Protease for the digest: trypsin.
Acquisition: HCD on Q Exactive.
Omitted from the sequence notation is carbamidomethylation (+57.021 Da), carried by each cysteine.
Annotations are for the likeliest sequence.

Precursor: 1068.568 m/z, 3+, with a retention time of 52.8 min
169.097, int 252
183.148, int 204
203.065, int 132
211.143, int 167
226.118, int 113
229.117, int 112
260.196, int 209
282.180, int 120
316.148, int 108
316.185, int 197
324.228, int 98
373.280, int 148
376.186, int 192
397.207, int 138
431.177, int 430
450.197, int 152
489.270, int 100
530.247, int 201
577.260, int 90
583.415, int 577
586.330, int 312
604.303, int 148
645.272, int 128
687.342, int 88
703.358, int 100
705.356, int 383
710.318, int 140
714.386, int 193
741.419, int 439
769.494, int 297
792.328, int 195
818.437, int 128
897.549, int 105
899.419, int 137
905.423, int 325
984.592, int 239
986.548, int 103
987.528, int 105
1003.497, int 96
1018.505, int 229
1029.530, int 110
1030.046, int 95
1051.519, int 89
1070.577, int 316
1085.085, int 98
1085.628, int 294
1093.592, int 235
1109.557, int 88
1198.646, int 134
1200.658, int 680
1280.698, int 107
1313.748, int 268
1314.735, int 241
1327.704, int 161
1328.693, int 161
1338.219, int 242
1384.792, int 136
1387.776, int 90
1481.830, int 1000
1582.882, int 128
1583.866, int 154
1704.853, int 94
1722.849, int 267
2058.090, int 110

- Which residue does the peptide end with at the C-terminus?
  Lysine, symbol K.

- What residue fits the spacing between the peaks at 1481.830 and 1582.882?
  The gap equals 101.052 and corresponds to threonine (T), which has a residue mass of 101.048.

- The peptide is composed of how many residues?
  Length: 28 residues.

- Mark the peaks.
  1481.83 [y13], 1200.66 [y10], 583.42 [y5], 741.42 [y13++], 431.18 [b4], 905.42 [b8], 769.49 [y6], 1085.63 [y9], 1313.75 [y11], 1722.85 [b15], 169.10 [internal PA], 984.59 [y8], 1093.59 [y19++], 1018.51 [b9], 260.20 [y2], 183.15 [internal PI-CO], 530.25 [b5], 792.33 [b7], 376.19 [internal DFL], 211.14 [internal PI], 373.28 [y3], 397.21 [internal PAID], 1384.79 [y12], 203.07 [b2], 1582.88 [y14], 645.27 [b6], 282.18 [internal PAI], 226.12 [internal PQ], 229.12 [internal DL], 1029.53 [y18++], 2058.09 [y18], 316.15 [b3], 897.55 [y7], 489.27 [internal DFLI], 324.23 [internal PIL], 1085.09 [y19-NH3++], 1704.85 [b15-H2O], 577.26 [internal PQSYT], 1051.52 [b19-NH3++]

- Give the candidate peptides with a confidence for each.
  SDLDVDFLIKPQSYTPAIDTSQWPILLK 99%

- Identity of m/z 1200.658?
  m/z 1200.658 is y10: the last 10 residues (DTSQWPILLK), charge 1+.

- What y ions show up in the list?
  y2, y3, y5, y6, y7, y8, y9, y10, y11, y12, y13, y14, y18 and y19.

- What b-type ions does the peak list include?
  b2, b3, b4, b5, b6, b7, b8, b9 and b15.